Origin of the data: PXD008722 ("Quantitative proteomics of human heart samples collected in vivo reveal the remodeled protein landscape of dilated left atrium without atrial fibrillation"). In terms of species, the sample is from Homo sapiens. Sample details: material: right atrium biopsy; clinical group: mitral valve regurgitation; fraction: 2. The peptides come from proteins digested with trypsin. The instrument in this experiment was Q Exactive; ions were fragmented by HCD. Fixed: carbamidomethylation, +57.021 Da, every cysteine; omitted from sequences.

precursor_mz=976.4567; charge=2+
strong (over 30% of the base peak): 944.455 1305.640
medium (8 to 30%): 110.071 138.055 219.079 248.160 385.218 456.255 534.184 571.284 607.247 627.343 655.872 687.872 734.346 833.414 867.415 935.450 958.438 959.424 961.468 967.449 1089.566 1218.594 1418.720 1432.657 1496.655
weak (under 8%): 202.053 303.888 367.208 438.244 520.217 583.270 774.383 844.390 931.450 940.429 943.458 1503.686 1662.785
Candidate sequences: {"AM[+15.9949]ADELSEKQVYDAHTK": "99%"}
Bond coverage: 13 of 16 | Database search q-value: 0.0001 | From protein: Caveolin-1 (CAV1, Q03135) | Neutral mass: 1950.899 Da | Order taken from the database: A1-M2, S7-E8, T16-K17
Fragment ions: 944.455 (precursor-CH4SO++); 1305.640 (y11+); 456.255 (y4+); 967.449 (precursor-H2O++); 110.071 (immonium H); 734.346 (y6+); 1089.566 (y9+); 385.218 (y3+); 961.468 (y8+); 219.079 (b2+); 248.160 (y2+); 833.414 (y7+); 1418.720 (y12+); 867.415 (y15++); 1432.657 (b13-CH4SO+); 571.284 (y5+); 1496.655 (b13+); 534.184 (b5+); 774.383 (y13++); 1662.785 (y14+); 583.270 (b6-CH4SO+); 943.458 (y8-H2O+); 367.208 (y3-H2O+); 1503.686 (b14-CH4SO+); 438.244 (y4-H2O+)